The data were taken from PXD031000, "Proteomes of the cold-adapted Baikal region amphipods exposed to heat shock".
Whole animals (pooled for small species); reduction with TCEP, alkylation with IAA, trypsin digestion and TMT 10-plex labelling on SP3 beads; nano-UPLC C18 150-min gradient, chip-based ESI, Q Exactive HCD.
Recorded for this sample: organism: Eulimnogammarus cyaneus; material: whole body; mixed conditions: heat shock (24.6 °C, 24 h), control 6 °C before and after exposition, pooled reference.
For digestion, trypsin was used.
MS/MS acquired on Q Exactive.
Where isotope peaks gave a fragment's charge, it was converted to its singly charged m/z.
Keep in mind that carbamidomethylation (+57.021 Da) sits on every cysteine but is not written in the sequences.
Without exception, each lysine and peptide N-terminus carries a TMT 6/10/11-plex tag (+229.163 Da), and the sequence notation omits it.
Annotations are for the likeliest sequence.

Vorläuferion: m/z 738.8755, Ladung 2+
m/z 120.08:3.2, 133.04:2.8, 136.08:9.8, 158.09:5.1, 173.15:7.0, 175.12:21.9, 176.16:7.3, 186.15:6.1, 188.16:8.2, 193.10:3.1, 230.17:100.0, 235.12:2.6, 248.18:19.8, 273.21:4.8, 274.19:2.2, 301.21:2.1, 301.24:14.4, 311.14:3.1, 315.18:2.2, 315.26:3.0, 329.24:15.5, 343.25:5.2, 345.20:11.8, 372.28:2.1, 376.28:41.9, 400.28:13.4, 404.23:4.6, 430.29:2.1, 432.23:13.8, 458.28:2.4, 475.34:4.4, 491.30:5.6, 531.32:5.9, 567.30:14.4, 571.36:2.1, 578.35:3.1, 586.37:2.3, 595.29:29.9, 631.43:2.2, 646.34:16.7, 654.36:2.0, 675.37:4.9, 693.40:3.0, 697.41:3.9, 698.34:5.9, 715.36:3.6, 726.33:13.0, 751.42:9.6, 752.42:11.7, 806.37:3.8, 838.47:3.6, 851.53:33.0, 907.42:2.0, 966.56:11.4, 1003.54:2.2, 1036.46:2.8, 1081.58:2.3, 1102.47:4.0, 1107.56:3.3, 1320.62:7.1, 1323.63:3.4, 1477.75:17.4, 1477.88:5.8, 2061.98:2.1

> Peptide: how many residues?
Number of residues: 8.

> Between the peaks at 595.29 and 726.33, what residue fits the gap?
The distance between the peaks is 131.04, which fits the residue mass of methionine (M), 131.04.

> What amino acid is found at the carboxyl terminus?
Lysine [K].

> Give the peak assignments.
[(376.28, "y1"), (491.30, "y2"), (654.36, "y3"), (751.42, "y4"), (345.20, "b1"), (432.23, "b2"), (595.29, "b3"), (726.33, "b4"), (404.23, "a2"), (567.30, "a3"), (698.34, "a4"), (136.08, "immonium Y"), (230.17, "intact tag")]

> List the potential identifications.
DSYMPYDK (very high, 99%)

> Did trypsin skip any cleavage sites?
None.